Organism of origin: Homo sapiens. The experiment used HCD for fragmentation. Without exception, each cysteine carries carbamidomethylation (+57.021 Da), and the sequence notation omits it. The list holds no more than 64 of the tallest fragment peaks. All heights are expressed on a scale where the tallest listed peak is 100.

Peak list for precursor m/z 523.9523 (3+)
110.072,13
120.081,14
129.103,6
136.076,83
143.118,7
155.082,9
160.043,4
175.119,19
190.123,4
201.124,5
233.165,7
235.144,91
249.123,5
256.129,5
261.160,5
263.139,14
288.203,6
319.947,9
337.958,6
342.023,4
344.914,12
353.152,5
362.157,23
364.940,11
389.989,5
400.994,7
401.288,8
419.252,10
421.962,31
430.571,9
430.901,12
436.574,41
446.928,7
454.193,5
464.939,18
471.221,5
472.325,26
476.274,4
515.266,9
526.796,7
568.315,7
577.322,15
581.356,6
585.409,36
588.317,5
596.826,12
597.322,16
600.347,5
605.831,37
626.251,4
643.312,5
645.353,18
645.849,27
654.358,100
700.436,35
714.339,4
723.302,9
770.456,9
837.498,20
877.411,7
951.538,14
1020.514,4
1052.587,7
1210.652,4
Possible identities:
- YVPGTTNHDIALLR	very high
Modified residues: none
Elemental formula: C70H112N20O21
Share of listed intensity explained: 71%
Backbone bonds with an ion: 12 of 13
Taxon: Homo sapiens
Observed mass: 1568.835 Da
Interpreted peaks:
110.072,13 Imm-H
120.081,14 ?
129.103,6 ?
136.076,83 Imm-Y
143.118,7 ?
155.082,9 PG internal
160.043,4 ?
175.119,19 y1
190.123,4 ?
201.124,5 ?
233.165,7 ?
235.144,91 a2
249.123,5 ?
256.129,5 PGT internal
261.160,5 ?
263.139,14 b2
288.203,6 y2
319.947,9 ?
337.958,6 ?
342.023,4 ?
344.914,12 ?
353.152,5 ?
362.157,23 ?
364.940,11 ?
389.989,5 ?
400.994,7 ?
401.288,8 y3
419.252,10 y7++
421.962,31 ?
430.571,9 ?
430.901,12 ?
436.574,41 y12+++
446.928,7 ?
454.193,5 ?
464.939,18 ?
471.221,5 PGTTN internal
472.325,26 y4
476.274,4 y8++
515.266,9 ?
526.796,7 y9++
568.315,7 y10-H2O++
577.322,15 y10++
581.356,6 ?
585.409,36 y5
588.317,5 ?
596.826,12 y11-H2O++
597.322,16 y11-NH3++
600.347,5 ?
605.831,37 y11++
626.251,4 ?
643.312,5 ?
645.353,18 y12-H2O++
645.849,27 y12-NH3++
654.358,100 y12++
700.436,35 y6
714.339,4 ?
723.302,9 ?
770.456,9 ?
837.498,20 y7
877.411,7 ?
951.538,14 y8
1020.514,4 ?
1052.587,7 y9
1210.652,4 y11